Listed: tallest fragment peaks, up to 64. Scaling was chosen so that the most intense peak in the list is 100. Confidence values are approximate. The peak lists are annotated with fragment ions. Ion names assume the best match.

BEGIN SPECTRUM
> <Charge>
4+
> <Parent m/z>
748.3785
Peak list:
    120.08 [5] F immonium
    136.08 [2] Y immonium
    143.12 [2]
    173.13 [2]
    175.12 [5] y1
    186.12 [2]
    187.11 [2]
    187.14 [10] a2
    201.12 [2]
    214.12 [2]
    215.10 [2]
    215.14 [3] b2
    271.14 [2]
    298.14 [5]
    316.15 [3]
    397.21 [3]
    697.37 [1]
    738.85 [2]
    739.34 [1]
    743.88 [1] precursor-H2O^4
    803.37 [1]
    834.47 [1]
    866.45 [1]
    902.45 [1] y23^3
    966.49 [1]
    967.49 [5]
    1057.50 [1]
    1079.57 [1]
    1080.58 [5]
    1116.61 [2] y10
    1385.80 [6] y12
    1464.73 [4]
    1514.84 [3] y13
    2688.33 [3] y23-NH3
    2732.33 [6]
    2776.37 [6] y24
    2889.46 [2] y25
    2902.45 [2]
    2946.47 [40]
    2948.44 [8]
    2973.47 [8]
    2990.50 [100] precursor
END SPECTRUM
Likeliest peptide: TLATQGIQTYVFDELRPTPELSFAVR plus a calcium ion in place of two protons (+37.947 Da), site not determined - 40%

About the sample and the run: The sample comes from Bacillus subtilis subsp. subtilis str. 168. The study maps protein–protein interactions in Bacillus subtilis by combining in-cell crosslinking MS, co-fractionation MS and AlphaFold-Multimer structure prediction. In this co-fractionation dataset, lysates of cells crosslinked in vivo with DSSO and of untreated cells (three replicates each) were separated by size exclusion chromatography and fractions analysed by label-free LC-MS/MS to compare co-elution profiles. Sample conditions: strain: 168. Proteins were proteolysed with trypsin. The peptides were measured on Q Exactive.